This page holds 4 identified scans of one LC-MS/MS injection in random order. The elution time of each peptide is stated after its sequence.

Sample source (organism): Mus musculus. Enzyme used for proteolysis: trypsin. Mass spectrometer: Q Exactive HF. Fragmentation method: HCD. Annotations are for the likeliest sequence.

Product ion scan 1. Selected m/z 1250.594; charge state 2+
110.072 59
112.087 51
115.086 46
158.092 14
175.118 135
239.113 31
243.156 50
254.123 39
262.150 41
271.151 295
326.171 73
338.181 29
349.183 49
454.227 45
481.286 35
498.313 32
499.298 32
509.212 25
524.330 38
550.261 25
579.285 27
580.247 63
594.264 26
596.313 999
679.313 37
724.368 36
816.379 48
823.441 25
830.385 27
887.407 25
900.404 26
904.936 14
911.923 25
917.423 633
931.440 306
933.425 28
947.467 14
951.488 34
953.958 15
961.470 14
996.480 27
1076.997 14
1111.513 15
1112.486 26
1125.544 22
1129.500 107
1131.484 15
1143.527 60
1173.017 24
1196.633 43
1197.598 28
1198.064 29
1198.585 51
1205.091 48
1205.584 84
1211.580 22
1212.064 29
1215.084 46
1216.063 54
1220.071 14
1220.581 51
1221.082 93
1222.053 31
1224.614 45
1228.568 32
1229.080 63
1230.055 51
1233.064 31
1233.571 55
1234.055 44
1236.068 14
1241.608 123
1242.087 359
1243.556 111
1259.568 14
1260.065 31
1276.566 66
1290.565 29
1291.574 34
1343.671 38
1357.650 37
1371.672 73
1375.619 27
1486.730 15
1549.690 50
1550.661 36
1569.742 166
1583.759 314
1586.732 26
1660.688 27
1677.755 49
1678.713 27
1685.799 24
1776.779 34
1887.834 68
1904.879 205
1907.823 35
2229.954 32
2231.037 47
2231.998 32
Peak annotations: 175.118 (y1); 262.150 (y2); 349.183 (y3); 509.212 (y4); 580.247 (y5); 679.313 (y6); 816.379 (y7); 917.423 (y8); 1129.500 (y10); 1276.566 (y11); 1375.619 (y12); 1549.690 (y13); 1677.755 (y14); 1904.879 (y16); 271.151 (b3); 481.286 (b5); 596.313 (b6); 724.368 (b7); 823.441 (b8); 951.488 (b9); 1125.544 (b10); 1224.614 (b11); 1371.672 (b12); 1583.759 (b14); 996.480 (b18++); 158.092 (y1-NH3); 900.404 (y8-NH3); 1112.486 (y10-NH3); 1887.834 (y16-NH3); 254.123 (b3-NH3); 579.285 (b6-NH3); 243.156 (a3); 1242.087 (prec-NH3++); 239.113 (internal TH); 326.171 (internal PLD); 338.181 (internal THV); 454.227 (internal PLDQ); 550.261 (internal PDTHV); 110.072 (imm H); 112.087 (imm R-NH3)
Potential peptides:
* GGRPLDQVQC(+71.04)VFPDTHVAC(+57.02)SSR (good, 90%)
RT: 18.9 min

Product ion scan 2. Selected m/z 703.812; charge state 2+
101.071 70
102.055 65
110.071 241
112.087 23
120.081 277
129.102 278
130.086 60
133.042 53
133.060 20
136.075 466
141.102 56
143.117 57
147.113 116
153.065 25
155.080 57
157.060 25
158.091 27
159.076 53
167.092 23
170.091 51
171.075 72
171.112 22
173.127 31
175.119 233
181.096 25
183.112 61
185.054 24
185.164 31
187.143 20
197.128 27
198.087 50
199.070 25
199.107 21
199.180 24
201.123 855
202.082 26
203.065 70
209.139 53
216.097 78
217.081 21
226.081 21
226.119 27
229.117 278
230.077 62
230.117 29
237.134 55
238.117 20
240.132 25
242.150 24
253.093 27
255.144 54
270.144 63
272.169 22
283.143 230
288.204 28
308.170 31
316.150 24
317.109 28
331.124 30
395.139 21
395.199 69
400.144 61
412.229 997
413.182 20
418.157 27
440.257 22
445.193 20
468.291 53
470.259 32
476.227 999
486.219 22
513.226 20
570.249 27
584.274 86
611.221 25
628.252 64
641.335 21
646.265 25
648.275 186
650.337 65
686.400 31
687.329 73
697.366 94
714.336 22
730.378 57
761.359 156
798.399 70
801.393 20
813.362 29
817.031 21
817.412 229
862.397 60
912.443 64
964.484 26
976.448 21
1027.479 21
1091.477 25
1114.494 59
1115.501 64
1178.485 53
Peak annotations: 175.119 (y1); 476.227 (y4); 648.275 (y6); 761.359 (y7); 976.448 (y9); 1091.477 (y10); 229.117 (b2); 316.150 (b3); 646.265 (b6); 158.091 (y1-NH3); 412.229 (y4-CH4SO); 584.274 (y6-CH4SO); 697.366 (y7-CH4SO); 1027.479 (y10-CH4SO); 628.252 (b6-H2O); 201.123 (a2); 317.109 (internal SDN); 331.124 (internal DNT); 418.157 (internal SDNT); 112.087 (imm R-NH3)
Potential peptides:
* DLSDNTLGDPGM(+15.99)R (good, 85%)
* DLSDNTLGDP(+15.99)GMR (speculative, 10%)
The fragments leave the site open.
RT: 15.9 min

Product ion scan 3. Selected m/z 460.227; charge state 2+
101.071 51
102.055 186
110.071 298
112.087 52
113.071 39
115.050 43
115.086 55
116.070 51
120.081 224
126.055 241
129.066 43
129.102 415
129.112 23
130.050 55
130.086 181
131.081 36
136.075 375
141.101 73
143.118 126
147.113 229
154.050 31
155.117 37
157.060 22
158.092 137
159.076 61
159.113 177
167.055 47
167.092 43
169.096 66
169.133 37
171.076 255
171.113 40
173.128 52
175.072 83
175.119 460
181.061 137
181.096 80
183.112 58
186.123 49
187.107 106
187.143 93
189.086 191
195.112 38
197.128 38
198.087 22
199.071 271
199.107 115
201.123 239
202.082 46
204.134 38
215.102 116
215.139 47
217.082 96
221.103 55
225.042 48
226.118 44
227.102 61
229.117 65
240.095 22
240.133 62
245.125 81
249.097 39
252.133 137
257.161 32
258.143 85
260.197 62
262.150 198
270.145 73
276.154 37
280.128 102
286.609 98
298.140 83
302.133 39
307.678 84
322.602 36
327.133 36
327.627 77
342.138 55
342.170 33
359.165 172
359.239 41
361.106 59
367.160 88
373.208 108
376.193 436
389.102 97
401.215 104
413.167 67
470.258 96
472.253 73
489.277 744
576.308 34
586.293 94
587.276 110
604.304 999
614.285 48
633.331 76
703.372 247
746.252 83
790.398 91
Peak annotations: 175.119 (y1); 262.150 (y2); 376.193 (y3); 489.277 (y4); 604.304 (y5); 703.372 (y6); 790.398 (y7); 217.082 (b2); 158.092 (y1-NH3); 245.125 (y2-NH3); 359.165 (y3-NH3); 472.253 (y4-NH3); 586.293 (y5-H2O); 587.276 (y5-NH3); 199.071 (b2-H2O); 298.140 (b3-H2O); 413.167 (b4-H2O); 102.055 (a1); 189.086 (a2); 159.113 (internal SV-CO); 169.096 (internal SV-H2O); 187.107 (internal SV); 201.123 (internal DL-CO); 202.082 (internal NS); 215.102 (internal VD); 229.117 (internal DL); 302.133 (internal SVD); 112.087 (imm R-NH3); 129.112 (imm R)
Potential peptides:
* ESVDLNSR (firm, 99%)
RT: 12.6 min

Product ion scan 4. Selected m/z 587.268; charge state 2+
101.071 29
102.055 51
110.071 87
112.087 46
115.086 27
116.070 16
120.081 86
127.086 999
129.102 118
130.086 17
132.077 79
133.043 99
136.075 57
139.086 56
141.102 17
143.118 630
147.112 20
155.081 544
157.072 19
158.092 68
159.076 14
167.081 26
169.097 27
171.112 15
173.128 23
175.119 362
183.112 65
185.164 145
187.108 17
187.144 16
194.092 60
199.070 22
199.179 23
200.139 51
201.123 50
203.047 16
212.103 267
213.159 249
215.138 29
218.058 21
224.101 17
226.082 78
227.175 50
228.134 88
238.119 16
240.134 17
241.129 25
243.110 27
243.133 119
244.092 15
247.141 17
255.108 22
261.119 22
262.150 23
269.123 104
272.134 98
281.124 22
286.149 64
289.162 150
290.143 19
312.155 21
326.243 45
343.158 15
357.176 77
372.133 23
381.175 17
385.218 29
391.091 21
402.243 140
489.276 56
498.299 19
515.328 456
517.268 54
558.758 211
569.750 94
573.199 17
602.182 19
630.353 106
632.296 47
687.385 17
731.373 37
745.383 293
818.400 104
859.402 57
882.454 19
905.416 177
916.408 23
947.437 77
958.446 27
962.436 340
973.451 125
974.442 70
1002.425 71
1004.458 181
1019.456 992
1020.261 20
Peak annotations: 175.119 (y1); 289.162 (y2); 402.243 (y3); 515.328 (y4); 630.353 (y5); 745.383 (y6); 905.416 (y7); 962.436 (y8); 1019.456 (y9); 558.758 (y10++); 155.081 (b2); 212.103 (b3); 269.123 (b4); 158.092 (y1-NH3); 272.134 (y2-NH3); 385.218 (y3-NH3); 498.299 (y4-NH3); 1002.425 (y9-NH3); 194.092 (b3-H2O); 127.086 (a2); 241.129 (a4); 199.179 (internal LL-CO); 200.139 (internal LN-CO); 218.058 (internal GC(+57.02)); 227.175 (internal LL); 228.134 (internal LN); 372.133 (internal PGGC(+57.02)); 391.091 (internal C(+57.02)S(+27.99)D); 602.182 (internal PGGC(+57.02)S(+27.99)D); 112.087 (imm R-NH3); 133.043 (imm C(cam))
Potential peptides:
* GPGGC(+57.02)S(+27.99)DLLNR (good, 90%)
RT: 16.2 min